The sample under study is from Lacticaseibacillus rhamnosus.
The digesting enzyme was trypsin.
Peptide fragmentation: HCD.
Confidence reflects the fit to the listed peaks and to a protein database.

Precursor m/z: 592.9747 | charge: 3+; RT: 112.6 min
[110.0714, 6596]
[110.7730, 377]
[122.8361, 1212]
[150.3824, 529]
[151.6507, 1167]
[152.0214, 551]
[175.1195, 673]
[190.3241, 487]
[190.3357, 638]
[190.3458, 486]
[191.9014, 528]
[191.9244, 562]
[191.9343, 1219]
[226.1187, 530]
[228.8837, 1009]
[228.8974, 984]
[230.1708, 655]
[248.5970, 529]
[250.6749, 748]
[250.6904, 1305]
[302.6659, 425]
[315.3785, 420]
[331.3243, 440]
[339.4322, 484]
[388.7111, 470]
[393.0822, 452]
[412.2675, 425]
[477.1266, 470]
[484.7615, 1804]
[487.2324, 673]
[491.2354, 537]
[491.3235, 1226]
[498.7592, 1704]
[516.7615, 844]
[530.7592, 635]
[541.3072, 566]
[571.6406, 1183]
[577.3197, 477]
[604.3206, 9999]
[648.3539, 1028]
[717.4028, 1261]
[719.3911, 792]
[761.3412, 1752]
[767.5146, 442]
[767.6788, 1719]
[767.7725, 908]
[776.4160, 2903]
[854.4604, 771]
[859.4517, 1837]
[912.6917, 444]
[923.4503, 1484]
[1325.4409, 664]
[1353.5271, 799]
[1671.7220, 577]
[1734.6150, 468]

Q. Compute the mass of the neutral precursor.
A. Evaluating 3 × (m/z − 1.00728) gives 1775.902 Da.

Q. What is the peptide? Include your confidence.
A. {"[TMT6plex]-AFEAAGM[Oxidation]HLPQFGR": 0.99}

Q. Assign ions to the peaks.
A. 604.3206 (y5) | 110.0714 (imm. H) | 776.4160 (b6) | 859.4517 (b7-CH4SO) | 923.4503 (b7) | 717.4028 (y6) | 571.6406 (p-CH4SO 3+) | 648.3539 (b4) | 719.3911 (b5) | 854.4604 (y7) | 175.1195 (y1) | 230.1708 (whole tag) | 530.7592 (b8 2+) | 226.1187 (internal PQ) | 577.3197 (b3) | 302.6659 (y5 2+)

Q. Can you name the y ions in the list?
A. y1, y5, y6 and y7.

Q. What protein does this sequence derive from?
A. Carbamoyl phosphate synthase large chain (carB, A0A5P5ZBW6), residues 924 to 937.